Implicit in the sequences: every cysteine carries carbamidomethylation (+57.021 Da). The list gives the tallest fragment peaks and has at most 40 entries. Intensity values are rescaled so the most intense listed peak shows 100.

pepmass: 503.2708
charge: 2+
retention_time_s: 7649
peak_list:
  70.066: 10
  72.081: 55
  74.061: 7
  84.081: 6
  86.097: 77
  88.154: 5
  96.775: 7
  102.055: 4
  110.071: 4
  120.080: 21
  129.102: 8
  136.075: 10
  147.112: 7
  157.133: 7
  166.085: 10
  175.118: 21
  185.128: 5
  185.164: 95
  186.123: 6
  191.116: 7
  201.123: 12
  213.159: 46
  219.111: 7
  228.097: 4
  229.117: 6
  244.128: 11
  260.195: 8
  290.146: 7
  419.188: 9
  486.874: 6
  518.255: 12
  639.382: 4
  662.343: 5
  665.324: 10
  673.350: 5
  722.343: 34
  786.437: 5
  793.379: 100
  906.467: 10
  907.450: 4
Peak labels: y1 +R 175.118; y2 +D 290.146; y3 +E 419.188; y4 +V 518.255; y5 +F 665.324; y6 +G 722.343; y7 +A 793.379; y8 +L 906.467; b2 +VL 213.159; a2 185.164; LA-CO internal 157.133; LA internal 185.128; VE-CO internal 201.123; VE internal 229.117; immonium V 72.081; immonium L/I 86.097; immonium E 102.055; immonium F 120.080
Proposed peptides:
  VLAGFVEDR (high)
Elemental formula: C45H72N12O14 | Backbone bonds with an ion: 8 of 8 | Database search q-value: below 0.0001 | Observed mass: 1004.527 Da | Order not fixed by the main ion series: none

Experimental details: Sample conditions: organism: Synechococcus; treatment: cyanophage infection. For digestion, trypsin was used. Fragmentation by HCD; spectra measured on Q Exactive.